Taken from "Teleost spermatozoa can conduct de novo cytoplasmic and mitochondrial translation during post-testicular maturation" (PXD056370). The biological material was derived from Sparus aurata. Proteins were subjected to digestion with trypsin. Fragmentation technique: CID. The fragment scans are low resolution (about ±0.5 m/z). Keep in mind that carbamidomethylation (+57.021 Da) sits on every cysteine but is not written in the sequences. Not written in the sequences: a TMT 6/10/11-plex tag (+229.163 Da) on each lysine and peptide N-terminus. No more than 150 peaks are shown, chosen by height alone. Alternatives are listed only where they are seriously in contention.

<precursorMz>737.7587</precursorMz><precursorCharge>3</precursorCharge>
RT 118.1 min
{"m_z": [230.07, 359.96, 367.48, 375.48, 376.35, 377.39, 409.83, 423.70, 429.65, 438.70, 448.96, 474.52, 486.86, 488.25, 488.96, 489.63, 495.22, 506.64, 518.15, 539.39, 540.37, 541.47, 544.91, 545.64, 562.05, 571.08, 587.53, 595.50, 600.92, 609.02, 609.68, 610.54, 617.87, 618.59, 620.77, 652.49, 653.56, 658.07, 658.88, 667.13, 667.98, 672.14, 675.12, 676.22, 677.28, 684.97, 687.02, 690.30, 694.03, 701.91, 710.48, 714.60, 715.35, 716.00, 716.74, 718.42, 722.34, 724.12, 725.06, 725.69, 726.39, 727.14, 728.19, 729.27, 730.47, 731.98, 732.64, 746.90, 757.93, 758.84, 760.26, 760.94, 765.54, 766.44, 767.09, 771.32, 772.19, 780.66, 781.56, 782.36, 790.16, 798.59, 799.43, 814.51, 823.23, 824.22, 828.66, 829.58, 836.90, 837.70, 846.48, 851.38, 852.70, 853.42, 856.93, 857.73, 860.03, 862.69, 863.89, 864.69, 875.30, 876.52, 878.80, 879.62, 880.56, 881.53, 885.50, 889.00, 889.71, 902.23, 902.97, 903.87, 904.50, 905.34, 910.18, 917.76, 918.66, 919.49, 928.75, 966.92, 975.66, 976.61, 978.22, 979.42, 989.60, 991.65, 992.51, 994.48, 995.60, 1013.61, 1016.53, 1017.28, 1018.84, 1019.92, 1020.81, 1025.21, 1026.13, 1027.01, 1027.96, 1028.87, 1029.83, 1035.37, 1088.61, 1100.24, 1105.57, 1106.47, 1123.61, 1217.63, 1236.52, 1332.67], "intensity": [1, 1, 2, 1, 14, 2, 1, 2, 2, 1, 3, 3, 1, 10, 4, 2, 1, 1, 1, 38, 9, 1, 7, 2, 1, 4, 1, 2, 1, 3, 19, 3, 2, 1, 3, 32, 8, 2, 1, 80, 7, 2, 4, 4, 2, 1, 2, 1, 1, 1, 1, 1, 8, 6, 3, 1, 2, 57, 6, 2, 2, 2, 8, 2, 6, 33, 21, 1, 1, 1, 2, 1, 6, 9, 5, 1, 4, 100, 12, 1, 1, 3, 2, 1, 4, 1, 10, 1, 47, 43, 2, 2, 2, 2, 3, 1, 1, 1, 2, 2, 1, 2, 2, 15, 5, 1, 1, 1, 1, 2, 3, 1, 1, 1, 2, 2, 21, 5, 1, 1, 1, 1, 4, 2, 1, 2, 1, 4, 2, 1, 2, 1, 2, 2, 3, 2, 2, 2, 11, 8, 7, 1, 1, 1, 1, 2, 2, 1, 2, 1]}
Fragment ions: 780.66 b(9)++; 667.13 b(7)++; 724.12 b(8)++; 836.90 b(10)++; 539.39 y(2)+; 731.98 precursor-H2O+++; 652.49 y(3)+; 918.66 b(11)++; 609.68 b(6)++; 879.62 y(5)+; 376.35 y(1)+; 488.25 b(4)++; 828.66 b(3)-H2O+ or b(10)-NH3++; 540.37 y(2)+ M+1; 653.56 y(3)+ M+1; 715.35 b(8)-H2O++ or b(8)-NH3++; 544.91 b(5)++; 765.54 y(4)+; 880.56 y(5)+ M+1; 1123.61 y(7)+; 377.39 y(1)+ M+1
Candidate: KMQELEDNLLYK
Confidence in the match: 0.99
Modified residues: only the fixed ones | Monoisotopic mass: 2210.2589 Da | Matched intensity: 60% | Protein match: Dynein axonemal heavy chain 8 (DNAH8, A0A671YVZ2) | Location: 3129-3140 | Neutral mass: 2210.254 Da | Order not shown by the fragments: K1-E4